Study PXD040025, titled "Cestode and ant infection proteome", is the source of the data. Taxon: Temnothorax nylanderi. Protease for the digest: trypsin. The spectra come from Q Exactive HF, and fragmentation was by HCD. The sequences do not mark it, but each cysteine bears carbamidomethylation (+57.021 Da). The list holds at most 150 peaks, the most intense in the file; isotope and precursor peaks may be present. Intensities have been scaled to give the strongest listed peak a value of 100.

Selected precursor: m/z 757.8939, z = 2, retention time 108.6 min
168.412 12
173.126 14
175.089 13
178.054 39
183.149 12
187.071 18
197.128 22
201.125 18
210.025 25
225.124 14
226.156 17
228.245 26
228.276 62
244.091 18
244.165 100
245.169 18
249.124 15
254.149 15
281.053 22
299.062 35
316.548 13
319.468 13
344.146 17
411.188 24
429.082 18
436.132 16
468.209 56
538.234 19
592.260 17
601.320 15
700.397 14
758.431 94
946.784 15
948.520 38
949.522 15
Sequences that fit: {"[Gln->pyro-Glu]-QLEGGVTFVDEIPK": "99%"}
Mods: cyclisation to pyroglutamate on the N-terminus
Monoisotopic mass: 1513.7664 Da
Observed mass: 1513.773 Da
Assigned peaks: 244.165 y2, 601.320 y5, 225.124 b2, 411.188 b4, 468.209 b5, 226.156 y2-H2O, 197.128 a2, 244.091 internal EGG, 344.146 internal VDE, 245.169 y2 isotope